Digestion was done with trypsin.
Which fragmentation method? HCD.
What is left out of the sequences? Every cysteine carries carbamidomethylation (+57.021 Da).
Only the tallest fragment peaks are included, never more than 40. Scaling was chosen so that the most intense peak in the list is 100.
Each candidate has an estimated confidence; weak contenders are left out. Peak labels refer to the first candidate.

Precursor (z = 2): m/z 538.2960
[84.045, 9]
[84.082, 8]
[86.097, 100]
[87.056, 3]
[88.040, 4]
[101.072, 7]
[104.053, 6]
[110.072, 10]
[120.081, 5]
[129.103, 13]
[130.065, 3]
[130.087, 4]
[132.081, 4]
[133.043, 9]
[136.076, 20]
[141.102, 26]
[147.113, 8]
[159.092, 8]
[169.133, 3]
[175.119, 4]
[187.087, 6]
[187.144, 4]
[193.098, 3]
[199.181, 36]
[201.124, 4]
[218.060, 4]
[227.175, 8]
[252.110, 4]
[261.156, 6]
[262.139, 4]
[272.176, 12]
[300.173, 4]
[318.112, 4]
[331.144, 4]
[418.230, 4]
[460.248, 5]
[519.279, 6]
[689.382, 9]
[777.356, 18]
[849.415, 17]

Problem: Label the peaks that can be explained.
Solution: 147.113 y1 | 262.139 y2 | 418.230 y4 | 519.279 y5 | 689.382 y7 | 849.415 y8 | 227.175 b2 | 129.103 y1-H2O | 130.087 y1-NH3 | 199.181 a2 | 218.060 internal CG | 331.144 internal ICG | 84.082 Imm-K-NH3 | 86.097 Imm-L/I | 88.040 Imm-D | 133.043 Imm-C(cam)

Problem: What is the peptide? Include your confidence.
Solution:
1) LICGLTGVDK 0.99

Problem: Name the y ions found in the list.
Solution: y1, y2, y4, y5, y7 and y8.